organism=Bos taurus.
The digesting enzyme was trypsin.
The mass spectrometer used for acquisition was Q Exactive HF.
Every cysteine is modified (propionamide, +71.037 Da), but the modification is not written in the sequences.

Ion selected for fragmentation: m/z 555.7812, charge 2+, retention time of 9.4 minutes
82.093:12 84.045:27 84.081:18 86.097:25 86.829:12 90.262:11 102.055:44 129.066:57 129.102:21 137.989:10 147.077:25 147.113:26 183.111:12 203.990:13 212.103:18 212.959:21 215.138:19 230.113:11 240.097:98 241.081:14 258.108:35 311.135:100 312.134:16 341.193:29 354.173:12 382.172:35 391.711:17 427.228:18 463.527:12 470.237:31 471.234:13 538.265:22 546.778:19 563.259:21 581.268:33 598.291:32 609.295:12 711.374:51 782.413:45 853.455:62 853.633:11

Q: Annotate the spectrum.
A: 147.11 (y1 +K); 341.19 (y3 +GH); 470.24 (y4 +E); 598.29 (y5 +Q); 711.37 (y6 +L); 782.41 (y7 +A); 391.71 (y7²⁺); 853.46 (y8 +A); 427.23 (y8²⁺); 258.11 (b2 +EQ); 129.10 (y1-H2O); 581.27 (y5-NH3); 240.10 (b2-H2O); 241.08 (b2-NH3); 311.14 (b3-H2O); 382.17 (b4-H2O); 102.06 (a1); 230.11 (a2); 546.78 (parent-H2O²⁺); 84.05 (immonium E-H2O); 84.08 (immonium K-NH3); 86.10 (immonium L/I)

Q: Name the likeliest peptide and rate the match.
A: EQAALQEGHK (confidence 0.99)

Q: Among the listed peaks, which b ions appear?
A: b2.

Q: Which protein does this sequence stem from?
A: Large neutral amino acids transporter small subunit 4 (SLC43A2, Q0VCM6), residues 284 to 293.

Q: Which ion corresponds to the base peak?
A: Ion: b3-H2O. m/z: 311.135. Corresponds to the first 3 residues (EQA), charge 1+ after loss of water.

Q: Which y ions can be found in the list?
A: y1, y3, y4, y5, y6, y7 and y8.